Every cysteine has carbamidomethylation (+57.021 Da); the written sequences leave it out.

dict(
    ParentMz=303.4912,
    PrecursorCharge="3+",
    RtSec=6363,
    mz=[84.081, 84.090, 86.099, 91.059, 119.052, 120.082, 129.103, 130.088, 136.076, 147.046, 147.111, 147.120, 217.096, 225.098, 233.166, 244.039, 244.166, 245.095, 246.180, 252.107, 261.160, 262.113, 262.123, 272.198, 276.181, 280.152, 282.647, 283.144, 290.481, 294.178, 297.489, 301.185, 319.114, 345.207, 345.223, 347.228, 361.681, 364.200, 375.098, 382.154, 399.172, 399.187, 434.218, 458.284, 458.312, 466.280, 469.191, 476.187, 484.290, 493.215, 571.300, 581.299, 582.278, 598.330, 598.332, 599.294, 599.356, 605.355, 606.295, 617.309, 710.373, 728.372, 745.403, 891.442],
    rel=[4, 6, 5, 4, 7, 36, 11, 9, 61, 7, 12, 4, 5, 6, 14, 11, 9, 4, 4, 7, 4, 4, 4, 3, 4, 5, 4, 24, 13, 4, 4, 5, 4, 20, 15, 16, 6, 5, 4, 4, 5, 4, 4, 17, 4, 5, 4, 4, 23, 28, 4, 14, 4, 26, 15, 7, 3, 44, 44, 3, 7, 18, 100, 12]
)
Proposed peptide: YFNHSLK [99%]
Chemical formula: C43H61N11O11
Explained intensity: 50%
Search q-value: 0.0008
Protein: Methionine--tRNA ligase (metG, P56127)
Order not fixed by the main ion series: S5-L6
Peaks accounted for:
* 745.403 = y6
* 136.076 = imm Y
* 120.082 = imm F
* 598.330 = y5
* 283.144 = a2
* 484.290 = y4
* 728.372 = y6-NH3
* 347.228 = y3
* 581.299 = y5-NH3
* 147.111 = y1
* 129.103 = y1-H2O
* 130.088 = y1-NH3
* 252.107 = internal NH
* 225.098 = internal HS
* 86.099 = imm L/I
* 364.200 = y6-H2O(2+)
* 466.280 = y4-H2O
* 297.489 = parent-H2O(3+)
* 84.081 = imm K-NH3

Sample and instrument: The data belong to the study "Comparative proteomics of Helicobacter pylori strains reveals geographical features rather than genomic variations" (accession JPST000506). Protease: trypsin.